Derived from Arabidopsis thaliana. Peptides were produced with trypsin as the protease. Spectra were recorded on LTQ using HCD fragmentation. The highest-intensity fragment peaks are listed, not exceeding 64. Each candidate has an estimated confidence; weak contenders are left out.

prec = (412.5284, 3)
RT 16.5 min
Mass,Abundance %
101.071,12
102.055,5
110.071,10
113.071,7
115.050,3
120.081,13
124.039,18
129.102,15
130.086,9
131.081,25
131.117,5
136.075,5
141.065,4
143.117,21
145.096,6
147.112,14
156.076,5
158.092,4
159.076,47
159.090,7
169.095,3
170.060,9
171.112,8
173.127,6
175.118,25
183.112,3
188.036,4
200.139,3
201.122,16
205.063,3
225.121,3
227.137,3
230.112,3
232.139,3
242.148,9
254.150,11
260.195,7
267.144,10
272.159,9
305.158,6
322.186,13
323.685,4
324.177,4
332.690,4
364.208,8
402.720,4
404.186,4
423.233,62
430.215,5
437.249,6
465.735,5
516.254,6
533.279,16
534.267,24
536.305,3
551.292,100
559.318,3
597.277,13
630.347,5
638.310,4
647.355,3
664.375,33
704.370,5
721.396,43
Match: GM(ox)TAGEHFELK
Probability: 0.85
Also possible: none found
Elemental formula: C53H82N14O18S | Share of listed intensity explained: 13% | Backbone bonds with an ion: 6 of 10 | Measured neutral mass: 1234.563 Da | Cleavage: one end was not made by the enzyme | Residues the ladder does not order: G1-M2, G5-H7, F8-E9
Peak assignments: 102.06 imm(E), 110.07 imm(H), 120.08 imm(F), 129.10 y1-18, 130.09 y1-17, 141.07 b2-64, 147.11 y1, 205.06 b2, 260.20 y2, 430.22 y7(2+), 465.74 y8(2+), 516.25 y9(2+), 536.31 y4